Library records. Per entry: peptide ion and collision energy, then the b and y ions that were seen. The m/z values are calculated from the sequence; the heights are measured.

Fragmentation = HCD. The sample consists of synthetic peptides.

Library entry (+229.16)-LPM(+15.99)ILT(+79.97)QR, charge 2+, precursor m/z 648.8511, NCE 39
m/z 175.119 intensiteit 25 "y1"
m/z 303.178 intensiteit 23 "y2"
m/z 343.254 intensiteit 100 "b1"
m/z 440.307 intensiteit 2 "b2"
m/z 587.342 intensiteit 5 "b3"
m/z 700.427 intensiteit 5 "b4"
m/z 813.511 intensiteit 2 "b5"

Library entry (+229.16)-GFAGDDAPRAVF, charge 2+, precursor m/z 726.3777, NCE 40
m/z 166.086 intensiteit 6 "y1"
m/z 265.155 intensiteit 4 "y2"
m/z 287.192 intensiteit 40 "b1"
m/z 434.260 intensiteit 31 "b2"
m/z 492.293 intensiteit 6 "y4"
m/z 505.297 intensiteit 20 "b3"
m/z 558.785 intensiteit 18 "b9++"
m/z 562.319 intensiteit 9 "b4"
m/z 589.346 intensiteit 23 "y5"
m/z 594.304 intensiteit 5 "b10++"
m/z 643.838 intensiteit 2 "b11++"
m/z 660.383 intensiteit 100 "y6"
m/z 677.346 intensiteit 38 "b5"
m/z 775.410 intensiteit 25 "y7"
m/z 792.373 intensiteit 91 "b6"
m/z 863.410 intensiteit 33 "b7"
m/z 890.437 intensiteit 1 "y8"
m/z 947.458 intensiteit 4 "y9"
m/z 960.462 intensiteit 2 "b8"
m/z 1018.495 intensiteit 6 "y10"
m/z 1165.564 intensiteit 3 "y11"

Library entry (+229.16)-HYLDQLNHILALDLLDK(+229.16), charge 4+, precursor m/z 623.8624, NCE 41
m/z 265.650 intensiteit 1 "b2++"
m/z 322.192 intensiteit 2 "b3++"
m/z 367.229 intensiteit 19 "b1"
m/z 376.276 intensiteit 66 "y1"
m/z 379.705 intensiteit 7 "b4++"
m/z 417.554 intensiteit 3 "b8+++"
m/z 443.735 intensiteit 24 "b5++"
m/z 455.249 intensiteit 2 "b9+++"
m/z 473.295 intensiteit 2 "y6++"
m/z 491.303 intensiteit 100 "y2"
m/z 500.277 intensiteit 11 "b6++"
m/z 530.292 intensiteit 15 "b2"
m/z 557.298 intensiteit 15 "b7++"
m/z 604.387 intensiteit 26 "y3"
m/z 625.828 intensiteit 52 "b8++"
m/z 643.377 intensiteit 10 "b3"
m/z 682.370 intensiteit 13 "b9++"
m/z 717.471 intensiteit 3 "y4"
m/z 738.912 intensiteit 10 "b10++"
m/z 758.403 intensiteit 29 "b4"
m/z 774.430 intensiteit 4 "b11++"
m/z 830.972 intensiteit 1 "b12++"
m/z 832.498 intensiteit 3 "y5"
m/z 886.462 intensiteit 17 "b5"
m/z 888.486 intensiteit 5 "b13++"
m/z 999.546 intensiteit 14 "b6"
m/z 1001.570 intensiteit 3 "b15++"
m/z 1113.589 intensiteit 59 "b7"
m/z 1250.648 intensiteit 2 "b8"

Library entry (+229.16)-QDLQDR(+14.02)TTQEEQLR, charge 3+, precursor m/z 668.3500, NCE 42
m/z 175.119 intensiteit 93 "y1"
m/z 288.203 intensiteit 11 "y2"
m/z 358.229 intensiteit 25 "b1"
m/z 416.262 intensiteit 25 "y3"
m/z 473.256 intensiteit 100 "b2"
m/z 500.275 intensiteit 4 "b6++"
m/z 545.304 intensiteit 26 "y4"
m/z 550.799 intensiteit 3 "b7++"
m/z 586.340 intensiteit 30 "b3"
m/z 587.812 intensiteit 28 "y9++"
m/z 601.322 intensiteit 7 "b8++"
m/z 645.326 intensiteit 2 "y10++"
m/z 665.352 intensiteit 11 "b9++"
m/z 674.347 intensiteit 19 "y5"
m/z 714.398 intensiteit 16 "b4"
m/z 729.873 intensiteit 18 "b10++"
m/z 765.897 intensiteit 15 "y12++"
m/z 794.394 intensiteit 14 "b11++"
m/z 802.405 intensiteit 16 "y6"
m/z 823.411 intensiteit 3 "y13++"
m/z 829.425 intensiteit 27 "b5"
m/z 858.424 intensiteit 4 "b12++"
m/z 903.453 intensiteit 22 "y7"
m/z 1004.501 intensiteit 19 "y8"
m/z 1329.696 intensiteit 2 "b9"

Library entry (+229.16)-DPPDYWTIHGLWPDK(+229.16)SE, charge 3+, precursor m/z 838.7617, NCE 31
m/z 345.197 intensiteit 36 "b1"
m/z 402.719 intensiteit 2 "y5++"
m/z 442.250 intensiteit 2 "b2"
m/z 495.758 intensiteit 2 "y6++"
m/z 592.350 intensiteit 21 "y3"
m/z 649.341 intensiteit 34 "y9++"
m/z 654.330 intensiteit 21 "b4"
m/z 677.835 intensiteit 32 "b9++"
m/z 706.346 intensiteit 73 "b10++"
m/z 756.406 intensiteit 4 "y11++"
m/z 762.888 intensiteit 58 "b11++"
m/z 804.430 intensiteit 100 "y5"
m/z 817.393 intensiteit 16 "b5"
m/z 855.927 intensiteit 18 "b12++"
m/z 930.978 intensiteit 5 "y13++"
m/z 961.967 intensiteit 3 "b14++"
m/z 990.509 intensiteit 35 "y6"
m/z 1003.472 intensiteit 5 "b6"
m/z 1085.544 intensiteit 16 "y16++"
m/z 1103.593 intensiteit 10 "y7"
m/z 1104.520 intensiteit 16 "b7"
m/z 1160.615 intensiteit 33 "y8"
m/z 1217.604 intensiteit 17 "b8"
m/z 1297.674 intensiteit 9 "y9"
m/z 1410.758 intensiteit 1 "y10"